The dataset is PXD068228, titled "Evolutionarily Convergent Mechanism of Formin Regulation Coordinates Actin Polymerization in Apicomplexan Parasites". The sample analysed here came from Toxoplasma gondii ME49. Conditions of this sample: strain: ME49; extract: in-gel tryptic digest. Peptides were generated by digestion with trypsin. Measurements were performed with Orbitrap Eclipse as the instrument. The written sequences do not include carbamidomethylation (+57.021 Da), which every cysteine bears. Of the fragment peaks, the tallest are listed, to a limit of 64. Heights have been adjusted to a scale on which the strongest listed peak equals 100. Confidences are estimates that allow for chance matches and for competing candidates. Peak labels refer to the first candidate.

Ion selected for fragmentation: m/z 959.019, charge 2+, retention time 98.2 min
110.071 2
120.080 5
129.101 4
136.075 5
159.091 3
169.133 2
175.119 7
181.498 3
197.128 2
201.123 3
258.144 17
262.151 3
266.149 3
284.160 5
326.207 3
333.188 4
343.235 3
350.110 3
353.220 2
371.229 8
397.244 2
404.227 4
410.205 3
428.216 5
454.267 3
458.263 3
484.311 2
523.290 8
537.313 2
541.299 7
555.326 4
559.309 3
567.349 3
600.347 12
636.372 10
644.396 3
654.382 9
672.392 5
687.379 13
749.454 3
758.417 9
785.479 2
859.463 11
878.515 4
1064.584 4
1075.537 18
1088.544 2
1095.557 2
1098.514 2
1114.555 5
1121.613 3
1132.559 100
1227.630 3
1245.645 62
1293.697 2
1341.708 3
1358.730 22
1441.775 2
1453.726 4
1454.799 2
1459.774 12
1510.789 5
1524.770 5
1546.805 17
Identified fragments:
169.13	internal PV-CO
175.12	y1
197.13	internal PV
201.12	internal LS
258.14	b3
262.15	y2
266.15	internal SPV-H2O
284.16	internal SPV
333.19	y3
343.24	a4
353.22	b4-H2O
371.23	b4
404.23	y4
458.26	b5
541.30	b6-H2O
559.31	b6
600.35	y6
644.40	a7
654.38	b7-H2O
672.39	b7
687.38	y7
758.42	y8
785.48	b8
859.46	y9
1075.54	y11
1114.56	y12-H2O
1132.56	y12
1227.63	y13-H2O
1245.65	y13
1341.71	y14-NH3
1358.73	y14
1441.78	y15-H2O
1459.77	y15
1546.81	y16
Proposed sequence: SGLLSTLLGDTTASPVAASR
Est. probability: 99%
PTMs: none
Formula: C81H141N23O30
Share of listed intensity explained: 78%
Bonds covered: 15 of 19
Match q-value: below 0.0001
Precursor neutral mass: 1916.023 Da